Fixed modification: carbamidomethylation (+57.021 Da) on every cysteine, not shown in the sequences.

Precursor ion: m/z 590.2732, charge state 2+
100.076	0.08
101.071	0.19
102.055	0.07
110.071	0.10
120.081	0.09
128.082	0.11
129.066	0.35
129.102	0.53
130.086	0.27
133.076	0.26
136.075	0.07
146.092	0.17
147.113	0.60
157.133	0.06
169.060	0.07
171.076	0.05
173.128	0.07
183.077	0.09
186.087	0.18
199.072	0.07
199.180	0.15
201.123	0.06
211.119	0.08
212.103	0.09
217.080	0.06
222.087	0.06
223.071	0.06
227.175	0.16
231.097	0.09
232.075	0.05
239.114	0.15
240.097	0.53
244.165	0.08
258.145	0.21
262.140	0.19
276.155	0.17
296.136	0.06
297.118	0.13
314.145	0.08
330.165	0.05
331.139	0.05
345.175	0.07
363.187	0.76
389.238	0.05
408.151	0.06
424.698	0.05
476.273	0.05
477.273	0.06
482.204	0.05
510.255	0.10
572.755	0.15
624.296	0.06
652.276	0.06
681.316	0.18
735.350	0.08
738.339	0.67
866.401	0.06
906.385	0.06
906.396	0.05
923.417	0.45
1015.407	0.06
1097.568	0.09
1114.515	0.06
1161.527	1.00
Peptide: QQGQGGNFSEK [99%]
Mods: none
Error: +0.2 ppm
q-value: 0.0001
From protein: Non-POU domain-containing octamer-binding protein isoform X1 (nono, A0AC58JHG1)
Location: 364-374
Organism: Danio rerio
Observed mass: 1178.532 Da
Residues whose order the peaks leave open: none
Ion assignments: 101.071 = a1, 102.055 = imm. E, 120.081 = imm. F, 129.102 = y1-18, 130.086 = y1-17, 147.113 = y1, 186.087 = int(QG), 199.072 = int(SE-18), 217.080 = int(SE), 239.114 = b2-18, 240.097 = b2-17, 258.145 = y2-18, 276.155 = y2, 296.136 = b3-18, 297.118 = b3-17, 314.145 = b3, 345.175 = y3-18, 363.187 = y3, 424.698 = y8-18^2+, 482.204 = b5-17, 510.255 = y4, 624.296 = y5, 652.276 = b7-18, 681.316 = y6, 738.339 = y7, 866.401 = y8, 906.396 = y9-17, 923.417 = y9

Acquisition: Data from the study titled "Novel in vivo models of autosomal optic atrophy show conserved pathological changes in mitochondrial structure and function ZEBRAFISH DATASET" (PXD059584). The sample under study is from Danio rerio. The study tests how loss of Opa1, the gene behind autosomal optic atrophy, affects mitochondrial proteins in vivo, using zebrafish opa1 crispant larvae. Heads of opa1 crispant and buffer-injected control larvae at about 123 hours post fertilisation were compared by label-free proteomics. Sample details: material: larval heads. Enzymatic digestion was performed using trypsin. Analysis was carried out on Q Exactive. Fragment m/z values are singly charged equivalents where a charge could be assigned, and as recorded otherwise.